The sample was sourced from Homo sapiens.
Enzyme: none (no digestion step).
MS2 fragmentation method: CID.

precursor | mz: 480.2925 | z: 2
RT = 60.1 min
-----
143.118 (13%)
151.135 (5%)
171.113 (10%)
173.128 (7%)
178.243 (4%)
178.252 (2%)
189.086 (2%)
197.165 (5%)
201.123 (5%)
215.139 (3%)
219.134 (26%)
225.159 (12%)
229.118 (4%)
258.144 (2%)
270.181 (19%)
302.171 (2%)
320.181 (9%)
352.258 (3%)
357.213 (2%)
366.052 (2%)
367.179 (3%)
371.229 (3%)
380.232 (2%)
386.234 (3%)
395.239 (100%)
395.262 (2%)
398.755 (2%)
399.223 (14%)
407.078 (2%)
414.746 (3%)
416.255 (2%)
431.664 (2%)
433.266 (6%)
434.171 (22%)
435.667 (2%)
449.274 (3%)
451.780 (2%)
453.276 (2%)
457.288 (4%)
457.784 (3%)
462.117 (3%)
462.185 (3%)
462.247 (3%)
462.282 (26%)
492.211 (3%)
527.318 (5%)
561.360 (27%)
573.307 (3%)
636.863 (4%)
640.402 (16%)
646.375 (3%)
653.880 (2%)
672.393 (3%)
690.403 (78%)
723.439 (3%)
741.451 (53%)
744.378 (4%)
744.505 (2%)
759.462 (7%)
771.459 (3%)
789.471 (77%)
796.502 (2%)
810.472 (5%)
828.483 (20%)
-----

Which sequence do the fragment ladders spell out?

A neutral mass of 958.570 Da follows from the precursor at m/z 480.2925 with charge 2+.

The y-ion series, read from the C-terminus, with a start of 19.018 (water plus a proton):
y2 219.134: +200.116 = a mass that would fit L/I + S, or T + V
y3 320.181: +101.047 = T
y4 433.266: +113.085 = L/I
y5 561.360: +128.094 = K
y6 690.403: +129.043 = E
y7 789.471: +99.068 = V
MH+ minus the last y ion: 170.11 = a mass that would fit A + V, or G + L/I

Stepping through the b ions from the N-terminus, beginning from a proton (1.007):
b2 171.113: +170.106 = a mass that would fit A + V, or G + L/I
b3 270.181: +99.068 = V
b4 399.223: +129.042 = E
b5 527.318: +128.095 = K
b6 640.402: +113.084 = L/I
b7 741.451: +101.049 = T
b8 828.483: +87.032 = S
MH+ less water exceeds the last b ion by 113.08, corresponding to L/I

So far the sequence reads [170.106 Da]VEKLTSL, with masses in place of the unread parts. Leu and Ile weigh the same, so both are written L.

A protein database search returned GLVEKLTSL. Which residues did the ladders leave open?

170.106 = GL (calculated 170.106)
The whole peptide comes to 958.570 Da, against 958.570 measured.

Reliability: very strong, 99%
Fragment assignments:
  219.134 y2
  320.181 y3
  433.266 y4
  561.360 y5
  690.403 y6
  789.471 y7
  395.239 y7^2
  451.780 y8^2
  171.113 b2
  270.181 b3
  399.223 b4
  527.318 b5
  640.402 b6
  741.451 b7
  371.229 b7^2
  828.483 b8
  414.746 b8^2
  201.123 y2-H2O
  302.171 y3-H2O
  672.393 y6-H2O
  771.459 y7-H2O
  386.234 y7-H2O^2
  723.439 b7-H2O
  810.472 b8-H2O
  143.118 a2
  189.086 internal-TS
  215.139 internal-LT
  229.118 internal-VE
  258.144 internal-EK
  357.213 internal-VEK